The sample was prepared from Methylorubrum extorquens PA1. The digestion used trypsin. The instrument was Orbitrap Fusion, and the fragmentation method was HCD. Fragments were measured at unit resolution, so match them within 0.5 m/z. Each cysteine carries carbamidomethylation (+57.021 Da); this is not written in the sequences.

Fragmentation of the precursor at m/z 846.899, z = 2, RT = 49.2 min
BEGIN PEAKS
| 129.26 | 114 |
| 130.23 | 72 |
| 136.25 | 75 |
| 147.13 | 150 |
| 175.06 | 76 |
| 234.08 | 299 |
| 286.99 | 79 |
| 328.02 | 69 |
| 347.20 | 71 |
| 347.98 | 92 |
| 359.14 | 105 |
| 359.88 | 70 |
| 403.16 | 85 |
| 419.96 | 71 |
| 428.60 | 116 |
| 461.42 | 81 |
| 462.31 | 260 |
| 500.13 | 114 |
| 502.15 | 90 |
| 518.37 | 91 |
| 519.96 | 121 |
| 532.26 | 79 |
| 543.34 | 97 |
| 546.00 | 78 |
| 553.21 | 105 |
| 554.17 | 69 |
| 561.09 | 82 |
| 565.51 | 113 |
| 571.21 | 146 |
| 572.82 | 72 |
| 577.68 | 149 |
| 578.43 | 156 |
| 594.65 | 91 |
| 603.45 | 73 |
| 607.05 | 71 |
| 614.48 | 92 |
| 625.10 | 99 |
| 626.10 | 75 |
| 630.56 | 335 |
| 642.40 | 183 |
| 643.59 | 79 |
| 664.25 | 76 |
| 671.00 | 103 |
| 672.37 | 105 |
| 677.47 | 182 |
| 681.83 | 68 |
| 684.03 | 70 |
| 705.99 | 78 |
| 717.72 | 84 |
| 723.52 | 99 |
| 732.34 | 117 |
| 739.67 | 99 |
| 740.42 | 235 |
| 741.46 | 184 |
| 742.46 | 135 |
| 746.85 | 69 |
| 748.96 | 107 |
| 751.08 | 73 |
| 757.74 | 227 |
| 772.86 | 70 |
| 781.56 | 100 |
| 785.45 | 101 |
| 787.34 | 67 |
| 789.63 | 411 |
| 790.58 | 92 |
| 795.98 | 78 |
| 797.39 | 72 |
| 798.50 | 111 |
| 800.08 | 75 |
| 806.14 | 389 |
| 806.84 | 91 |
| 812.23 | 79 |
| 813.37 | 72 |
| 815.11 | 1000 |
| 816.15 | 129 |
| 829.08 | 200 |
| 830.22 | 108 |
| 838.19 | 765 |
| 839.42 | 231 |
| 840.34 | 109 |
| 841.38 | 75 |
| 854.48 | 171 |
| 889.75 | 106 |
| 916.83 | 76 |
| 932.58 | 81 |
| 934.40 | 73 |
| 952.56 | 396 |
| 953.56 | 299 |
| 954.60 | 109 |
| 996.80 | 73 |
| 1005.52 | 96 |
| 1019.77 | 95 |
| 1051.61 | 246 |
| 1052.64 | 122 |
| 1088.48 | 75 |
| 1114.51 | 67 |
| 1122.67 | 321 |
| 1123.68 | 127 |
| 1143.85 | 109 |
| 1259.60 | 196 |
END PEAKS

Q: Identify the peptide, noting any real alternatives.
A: DNGM(ox)HAVIVYDDLSK (firm)

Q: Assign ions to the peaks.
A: prec-H2O(2+) (838.19), y14(2+) (789.63), y8 (952.56), y11(2+) (630.56), y10 (1122.67), y2 (234.08), y4 (462.31), y9 (1051.61), y6 (740.42), y11 (1259.60), b6 (642.40), b8 (854.48), y1 (147.13), b5 (571.21), y10 iso1 (1123.68), y9 iso1 (1052.64), b5-H2O (553.21), a5 (543.34), b6 iso1 (643.59), imm. Y (136.25), y3 (347.20)

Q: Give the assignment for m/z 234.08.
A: m/z 234.08 represents y2, namely the last 2 residues (SK), charge 1+.